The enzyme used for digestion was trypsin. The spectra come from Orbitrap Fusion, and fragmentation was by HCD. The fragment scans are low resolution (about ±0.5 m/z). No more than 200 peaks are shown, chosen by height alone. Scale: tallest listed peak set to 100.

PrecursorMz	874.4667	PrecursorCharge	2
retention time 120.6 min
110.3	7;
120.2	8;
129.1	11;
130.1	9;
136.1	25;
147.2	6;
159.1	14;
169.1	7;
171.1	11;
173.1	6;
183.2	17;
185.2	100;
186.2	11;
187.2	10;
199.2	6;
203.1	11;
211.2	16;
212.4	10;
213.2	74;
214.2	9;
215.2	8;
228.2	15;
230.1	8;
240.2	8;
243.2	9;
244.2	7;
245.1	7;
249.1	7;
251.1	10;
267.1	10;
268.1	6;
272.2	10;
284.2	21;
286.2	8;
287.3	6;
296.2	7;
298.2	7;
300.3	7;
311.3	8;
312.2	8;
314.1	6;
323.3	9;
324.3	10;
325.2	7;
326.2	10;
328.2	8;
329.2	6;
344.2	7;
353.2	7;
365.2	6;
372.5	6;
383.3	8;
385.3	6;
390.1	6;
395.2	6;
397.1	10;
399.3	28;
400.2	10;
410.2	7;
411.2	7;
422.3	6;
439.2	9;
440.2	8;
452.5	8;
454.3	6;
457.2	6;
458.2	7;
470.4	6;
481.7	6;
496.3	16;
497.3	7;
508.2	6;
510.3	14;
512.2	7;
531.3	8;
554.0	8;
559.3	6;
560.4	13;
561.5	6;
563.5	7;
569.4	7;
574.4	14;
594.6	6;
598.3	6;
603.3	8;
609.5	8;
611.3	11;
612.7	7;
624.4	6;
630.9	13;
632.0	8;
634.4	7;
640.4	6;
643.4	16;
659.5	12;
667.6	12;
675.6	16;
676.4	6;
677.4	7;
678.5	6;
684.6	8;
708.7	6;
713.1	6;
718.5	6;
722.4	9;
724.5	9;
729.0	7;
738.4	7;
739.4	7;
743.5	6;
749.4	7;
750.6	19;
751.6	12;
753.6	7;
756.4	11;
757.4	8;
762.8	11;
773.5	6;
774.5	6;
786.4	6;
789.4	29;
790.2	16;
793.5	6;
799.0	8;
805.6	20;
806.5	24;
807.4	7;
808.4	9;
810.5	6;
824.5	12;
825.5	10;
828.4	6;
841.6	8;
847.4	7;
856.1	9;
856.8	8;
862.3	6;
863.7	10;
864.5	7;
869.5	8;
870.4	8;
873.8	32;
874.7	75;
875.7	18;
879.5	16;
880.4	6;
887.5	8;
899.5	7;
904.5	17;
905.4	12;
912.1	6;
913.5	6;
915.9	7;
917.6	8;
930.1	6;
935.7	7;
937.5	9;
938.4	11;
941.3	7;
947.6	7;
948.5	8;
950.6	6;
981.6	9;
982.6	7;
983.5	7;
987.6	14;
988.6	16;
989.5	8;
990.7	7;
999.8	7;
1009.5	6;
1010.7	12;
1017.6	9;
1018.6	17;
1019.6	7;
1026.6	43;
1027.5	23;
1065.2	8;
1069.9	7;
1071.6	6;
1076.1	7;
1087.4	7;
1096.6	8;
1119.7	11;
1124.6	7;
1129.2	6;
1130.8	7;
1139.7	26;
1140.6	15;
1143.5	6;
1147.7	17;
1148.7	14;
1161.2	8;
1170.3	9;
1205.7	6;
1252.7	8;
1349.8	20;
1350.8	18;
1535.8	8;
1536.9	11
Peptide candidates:
* LVADPLLFERFDEIA (98%)
Calculated mass: 1746.9192 Da
Matched intensity: 25%
Cleavages seen: 9 of 14
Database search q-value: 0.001
Cleavage: one end was not made by the enzyme
Fragment ions:
immonium F	120.2
a2	185.2
y2	203.1
b2	213.2
b3	284.2
b4	399.3
b4 iso1	400.2
b5	496.3
b5 iso1	497.3
b6	609.5
y11 2+	675.6
b7	722.4
y6	750.6
y6 iso1	751.6
b8	869.5
y7	879.5
y7 iso1	880.4
y8-NH3	1009.5
y8	1026.6
y8 iso1	1027.5
y9	1139.7
y9 iso1	1140.6
y10	1252.7
y11	1349.8
y11 iso1	1350.8
y13	1535.8